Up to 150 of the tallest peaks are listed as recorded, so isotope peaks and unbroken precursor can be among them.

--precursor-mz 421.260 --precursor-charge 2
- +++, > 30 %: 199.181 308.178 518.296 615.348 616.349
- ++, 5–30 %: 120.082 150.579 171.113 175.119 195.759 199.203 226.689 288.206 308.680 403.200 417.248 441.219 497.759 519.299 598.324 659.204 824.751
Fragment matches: 175.119 [y(1)]; 288.206 [y(2)]; 417.248 [y(3)]; 518.296 [y(4)]; 615.348 [y(5)]; 308.178 [y(5)(2+)]; 598.324 [y(5)-NH3]; 199.181 [a(2)]; 308.680 [y(5)(2+)+i]; 519.299 [y(4)+i]; 616.349 [y(5)+i]
Best match: LIPTELR (confident)
Elemental formula: C38H68N10O11
Backbone bonds with an ion: 5 of 6
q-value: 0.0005
Residues whose order the peaks leave open: none

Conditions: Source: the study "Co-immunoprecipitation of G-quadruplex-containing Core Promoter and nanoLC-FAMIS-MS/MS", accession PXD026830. The specimen is from Homo sapiens. Digestion: trypsin. Instrument: Orbitrap Exploris 480, HCD.